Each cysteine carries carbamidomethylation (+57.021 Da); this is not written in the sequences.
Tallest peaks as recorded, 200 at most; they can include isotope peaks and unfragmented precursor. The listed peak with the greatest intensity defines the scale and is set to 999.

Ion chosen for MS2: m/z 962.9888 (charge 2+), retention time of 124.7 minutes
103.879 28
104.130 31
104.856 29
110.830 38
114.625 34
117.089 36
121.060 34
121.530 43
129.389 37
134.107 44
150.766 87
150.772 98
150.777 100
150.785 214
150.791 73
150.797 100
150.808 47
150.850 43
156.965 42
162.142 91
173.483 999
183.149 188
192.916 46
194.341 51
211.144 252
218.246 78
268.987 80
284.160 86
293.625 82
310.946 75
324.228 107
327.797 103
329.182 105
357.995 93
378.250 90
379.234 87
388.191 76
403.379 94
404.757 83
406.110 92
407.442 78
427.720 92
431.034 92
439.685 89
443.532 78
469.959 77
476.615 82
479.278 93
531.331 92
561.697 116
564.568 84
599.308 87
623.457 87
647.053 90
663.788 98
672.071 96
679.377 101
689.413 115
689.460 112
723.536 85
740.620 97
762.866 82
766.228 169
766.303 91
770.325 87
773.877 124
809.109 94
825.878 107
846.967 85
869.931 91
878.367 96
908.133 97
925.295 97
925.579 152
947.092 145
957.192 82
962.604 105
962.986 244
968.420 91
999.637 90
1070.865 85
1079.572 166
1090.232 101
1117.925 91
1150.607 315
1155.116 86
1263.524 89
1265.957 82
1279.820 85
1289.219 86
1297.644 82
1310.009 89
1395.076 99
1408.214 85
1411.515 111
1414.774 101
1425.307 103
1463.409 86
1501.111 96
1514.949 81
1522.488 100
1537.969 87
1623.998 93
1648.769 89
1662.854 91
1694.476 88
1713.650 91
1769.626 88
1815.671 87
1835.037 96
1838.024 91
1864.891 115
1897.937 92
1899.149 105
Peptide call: AGLSADM[Oxidation]LATDLAEYLVR (low)
Fragment ions:
ion	m/z
y10	1150.607
precursor(2+)	962.986
y9	1079.572
b4	329.182
y5	679.377

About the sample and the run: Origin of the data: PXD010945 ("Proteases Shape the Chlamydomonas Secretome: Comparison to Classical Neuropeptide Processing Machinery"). Species: Chlamydomonas reinhardtii. Experimental condition: material: soluble secretome of mating gametes; extract: SDS-PAGE gel slice, tryptic digest. Digested with trypsin. Note that the data were acquired on Orbitrap Fusion with HCD fragmentation.